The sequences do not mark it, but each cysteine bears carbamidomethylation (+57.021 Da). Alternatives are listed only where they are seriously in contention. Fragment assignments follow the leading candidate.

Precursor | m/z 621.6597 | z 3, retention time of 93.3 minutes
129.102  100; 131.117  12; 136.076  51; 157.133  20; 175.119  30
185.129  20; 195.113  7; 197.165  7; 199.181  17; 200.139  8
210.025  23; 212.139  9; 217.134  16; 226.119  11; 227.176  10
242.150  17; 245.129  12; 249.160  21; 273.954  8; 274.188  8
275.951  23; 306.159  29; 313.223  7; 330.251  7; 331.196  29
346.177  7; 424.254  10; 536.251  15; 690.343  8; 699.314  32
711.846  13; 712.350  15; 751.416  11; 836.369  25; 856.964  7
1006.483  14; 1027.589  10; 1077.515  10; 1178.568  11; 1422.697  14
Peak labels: y_1+ +R at 175.119; y_2+ +M at 306.159; y_4+ +TE at 536.251; y_5+ +Y at 699.314; y_6+ +H at 836.369; y_8+ +GL at 1006.483; y_9+ +A at 1077.515; y_10+ +T at 1178.568; y_12+ +PF at 1422.697; y_12++ at 711.846; b_2+ +KA at 200.139; b_3+ +L at 313.223; b_10+ at 1027.589; b_4-NH3+ at 424.254; b_4-H2O++ at 212.139; internal-AL-CO at 157.133; internal-AL at 185.129; internal-PF-CO at 217.134; internal-QP at 226.119; internal-LQ at 242.150; internal-PF at 245.129; internal-PFT at 346.177; immonium Y at 136.076; y_12++ isotope at 712.350
Hits:
1. KALQPFTAGLHYTEMR: 0.99
Modifications: none
Formula: C84H131N23O23S
Explained intensity: 58%
Protein: Uncharacterized protein (LtaPh_3313100, A0A640KRX4)
Position in protein: 33-48
Protein's organism: Leishmania tarentolae
Residues whose order the peaks leave open: K1-A2, P5-F6, G9-L10, T13-E14

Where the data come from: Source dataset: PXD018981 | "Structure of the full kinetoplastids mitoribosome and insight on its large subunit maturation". Species in the dataset: Leishmania tarentolae and Trypanosoma cruzi cruzi. The peptides come from proteins digested with trypsin. Fragmentation was carried out by HCD, with Q Exactive as the instrument.